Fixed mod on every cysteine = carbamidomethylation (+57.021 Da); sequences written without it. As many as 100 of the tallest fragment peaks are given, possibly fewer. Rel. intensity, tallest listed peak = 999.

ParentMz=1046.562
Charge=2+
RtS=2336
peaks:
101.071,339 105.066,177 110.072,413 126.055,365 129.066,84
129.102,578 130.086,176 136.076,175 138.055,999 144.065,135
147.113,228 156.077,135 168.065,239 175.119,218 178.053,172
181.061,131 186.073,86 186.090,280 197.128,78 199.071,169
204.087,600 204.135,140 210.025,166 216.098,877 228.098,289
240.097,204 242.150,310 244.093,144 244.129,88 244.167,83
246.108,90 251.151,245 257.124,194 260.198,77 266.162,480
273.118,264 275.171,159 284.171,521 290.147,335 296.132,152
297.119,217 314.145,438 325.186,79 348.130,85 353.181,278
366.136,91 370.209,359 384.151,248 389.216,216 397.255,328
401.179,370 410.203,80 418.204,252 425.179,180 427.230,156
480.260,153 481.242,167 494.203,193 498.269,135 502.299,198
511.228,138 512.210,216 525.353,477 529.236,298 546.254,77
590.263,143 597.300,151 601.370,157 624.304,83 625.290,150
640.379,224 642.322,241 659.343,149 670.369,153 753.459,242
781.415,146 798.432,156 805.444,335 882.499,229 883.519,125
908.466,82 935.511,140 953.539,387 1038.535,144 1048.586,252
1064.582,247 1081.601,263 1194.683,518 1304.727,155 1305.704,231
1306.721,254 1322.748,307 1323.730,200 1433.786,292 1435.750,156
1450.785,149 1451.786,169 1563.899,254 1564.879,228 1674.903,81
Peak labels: y1 at 147.113; y2 at 284.171; y3 at 397.255; y4 at 525.353; y5 at 640.379; y6 at 753.459; y7 at 882.499; y8 at 953.539; y9 at 1081.601; y10 at 1194.683; y11 at 1322.748; y12 at 1450.785; y13 at 1563.899; b2 at 216.098; b3 at 273.118; b4 at 401.179; b5 at 529.236; b6 at 642.322; y1-H2O at 129.102; y1-NH3 at 130.086; y2-H2O at 266.162; y9-NH3 at 1064.582; y11-H2O at 1304.727; y11-NH3 at 1305.704; y12-NH3 at 1433.786; y14-NH3 at 1674.903; b2-NH3 at 199.071; b4-NH3 at 384.151; b5-H2O at 511.228; b5-NH3 at 512.210; b6-H2O at 624.304; b6-NH3 at 625.290; internal QGQ at 314.145; internal QQL at 370.209; internal GQQL at 427.230; internal QQLQ at 498.269; imm. Q at 101.071; imm. H at 110.072; y12 isotope at 1451.786
Plausible peptides:
  SQGQQLQQLQAELDKLHK (0.99)
Modified residues: none; Chemical formula: C89H150N28O30; Share of listed intensity explained: 49%; Backbone bonds with an ion: 16 of 17; Observed mass: 2091.109 Da; Order not shown by the fragments: S1-Q2

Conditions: The sample was taken from Homo sapiens. Digested with trypsin. Fragment ions were generated by HCD.